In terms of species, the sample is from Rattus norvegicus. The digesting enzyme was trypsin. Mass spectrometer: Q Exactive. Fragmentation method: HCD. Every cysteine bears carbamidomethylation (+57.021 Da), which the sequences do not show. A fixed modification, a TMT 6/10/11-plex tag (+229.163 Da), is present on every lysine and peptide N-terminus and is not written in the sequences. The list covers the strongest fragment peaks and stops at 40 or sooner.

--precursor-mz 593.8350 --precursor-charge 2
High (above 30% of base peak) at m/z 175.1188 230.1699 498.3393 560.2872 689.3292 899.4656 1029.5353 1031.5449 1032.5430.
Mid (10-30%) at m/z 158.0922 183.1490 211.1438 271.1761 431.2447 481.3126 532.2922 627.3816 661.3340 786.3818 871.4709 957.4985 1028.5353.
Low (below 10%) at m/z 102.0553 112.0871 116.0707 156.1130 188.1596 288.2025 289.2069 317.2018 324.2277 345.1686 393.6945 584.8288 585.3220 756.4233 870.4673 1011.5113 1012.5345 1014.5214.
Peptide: SNEEPLLR
Est. probability: 99%
Chemical formula: C48[13C]4H88N13[15N]O17
Calculated mass: 1185.6556 Da
Precursor mass error: -0.2 ppm
Explained intensity: 76%
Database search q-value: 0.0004
Protein: ribonucleoside-diphosphate reductase (Rrm2b, D4ADQ1)
Location: 29-36
Residues whose order the peaks leave open: none
Fragment annotation: y1 at 175.1188, y2 at 288.2025, y4 at 498.3393, y5 at 627.3816, y6 at 756.4233, y7 at 870.4673, b1 at 317.2018, b2 at 431.2447, b3 at 560.2872, b4 at 689.3292, b5 at 786.3818, b6 at 899.4656, y1-17 at 158.0922, y2-17 at 271.1761, y4-17 at 481.3126, a1 at 289.2069, a3 at 532.2922, a4 at 661.3340, a6 at 871.4709, prec-18(2+) at 584.8288, prec-17(2+) at 585.3220, internal-PL-28 at 183.1490, internal-PL at 211.1438, internal-PLL at 324.2277, Imm-E at 102.0553, Imm-R-17 at 112.0871, intact tag at 230.1699